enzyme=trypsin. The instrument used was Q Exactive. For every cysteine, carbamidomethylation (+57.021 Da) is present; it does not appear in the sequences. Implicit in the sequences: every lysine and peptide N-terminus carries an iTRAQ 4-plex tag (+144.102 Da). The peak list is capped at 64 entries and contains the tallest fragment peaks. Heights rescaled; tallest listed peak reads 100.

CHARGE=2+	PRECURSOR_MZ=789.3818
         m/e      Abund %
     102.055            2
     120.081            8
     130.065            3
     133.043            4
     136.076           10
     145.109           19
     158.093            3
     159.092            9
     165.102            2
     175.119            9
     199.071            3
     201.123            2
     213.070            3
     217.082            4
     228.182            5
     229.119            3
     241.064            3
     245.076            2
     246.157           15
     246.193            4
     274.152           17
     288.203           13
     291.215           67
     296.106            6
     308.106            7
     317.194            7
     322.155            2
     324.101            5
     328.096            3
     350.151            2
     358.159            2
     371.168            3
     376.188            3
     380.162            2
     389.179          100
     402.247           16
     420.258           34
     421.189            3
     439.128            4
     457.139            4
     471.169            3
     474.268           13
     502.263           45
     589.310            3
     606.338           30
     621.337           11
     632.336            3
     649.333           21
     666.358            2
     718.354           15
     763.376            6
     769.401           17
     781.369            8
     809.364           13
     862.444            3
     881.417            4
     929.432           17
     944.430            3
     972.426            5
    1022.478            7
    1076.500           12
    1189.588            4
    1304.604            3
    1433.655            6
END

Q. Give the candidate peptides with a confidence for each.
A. EDLFCYWEK - high

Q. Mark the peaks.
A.
| m/z | ion |
|---|---|
| 291.215 | y1 |
| 420.258 | y2 |
| 606.338 | y3 |
| 769.401 | y4 |
| 929.432 | y5 |
| 1076.500 | y6 |
| 1189.588 | y7 |
| 1304.604 | y8 |
| 274.152 | b1 |
| 389.179 | b2 |
| 502.263 | b3 |
| 649.333 | b4 |
| 809.364 | b5 |
| 972.426 | b6 |
| 402.247 | y2-H2O |
| 589.310 | y3-NH3 |
| 371.168 | b2-H2O |
| 246.157 | a1 |
| 474.268 | a3 |
| 621.337 | a4 |
| 781.369 | a5 |
| 944.430 | a6 |
| 201.123 | DL-CO internal |
| 229.119 | DL internal |
| 296.106 | CY-CO internal |
| 308.106 | FC internal |
| 322.155 | YW-CO internal |
| 324.101 | CY internal |
| 350.151 | YW internal |
| 376.188 | DLF internal |
| 421.189 | LFC internal |
| 471.169 | FCY internal |
| 102.055 | E immonium |
| 120.081 | F immonium |
| 133.043 | C(cam) immonium |
| 136.076 | Y immonium |
| 159.092 | W immonium |
| 145.109 | cleaved tag |

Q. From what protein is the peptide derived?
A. Golgi-associated RAB2B interactor protein 3 (Garin3, Q5STT6), residues 169 to 177.

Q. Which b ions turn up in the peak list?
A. b1, b2, b3, b4, b5 and b6.

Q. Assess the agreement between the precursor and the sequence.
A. The error is +0.9 ppm relative to the theoretical m/z of 789.3811.